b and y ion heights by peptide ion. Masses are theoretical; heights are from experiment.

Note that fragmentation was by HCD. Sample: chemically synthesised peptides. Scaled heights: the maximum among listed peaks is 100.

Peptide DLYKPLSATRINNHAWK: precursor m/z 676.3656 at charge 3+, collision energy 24
147.113	9	y1
229.118	10	b2
333.192	13	y2
392.182	11	b3
404.229	4	y3
573.319	3	b10++
655.331	20	y5
705.884	4	y12++
754.410	100	y13++
812.434	6	b14++
818.458	22	y14++
847.952	23	b15++
899.989	19	y15++
940.992	9	b16++

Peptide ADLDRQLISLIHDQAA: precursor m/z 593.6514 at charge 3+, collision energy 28
161.092	23	y2
187.071	24	b2
289.151	2	y3
300.155	4	b3
327.664	1	y6++
350.175	23	b6++
384.206	8	y7++
406.717	56	b7++
415.182	1	b4
427.722	6	y8++
463.259	16	b8++
484.264	4	y9++
506.775	10	b9++
540.806	1	y10++
541.237	27	y5
563.317	1	b10++
571.283	4	b5
604.835	1	y11++
619.859	1	b11++
654.321	25	y6
682.886	3	y12++
688.388	5	b12++
699.342	42	b6
740.399	13	y13++
745.902	17	b13++
767.405	14	y7
796.941	26	y14++
809.931	77	b14++
812.426	97	b7
845.450	48	b15++
854.437	100	y8
854.455	100	y15++
925.510	15	b8
967.521	12	y9
1012.542	5	b9
1080.605	1	y10
1125.626	3	b10
1238.710	6	b11

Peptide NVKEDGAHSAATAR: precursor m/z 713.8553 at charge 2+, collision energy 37
175.119	84	y1
214.119	10	b2
357.188	10	y7++
471.256	10	b4
489.278	15	y5
543.252	10	y11++
576.310	21	y6
607.300	27	y12++
656.834	8	y13++
713.369	100	y7
841.427	60	y9
956.454	41	y10
1085.497	58	y11
1213.592	23	y12

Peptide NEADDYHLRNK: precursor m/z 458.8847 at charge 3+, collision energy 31
147.113	5	y1
244.093	16	b2
261.156	7	y2
265.674	5	y4++
334.204	37	y5++
415.735	67	y6++
417.257	23	y3
473.249	49	y7++
530.341	57	y4
530.762	100	y8++
566.281	81	y9++
630.802	17	y10++
667.400	35	y5
830.463	10	y6
945.490	6	y7
1060.517	2	y8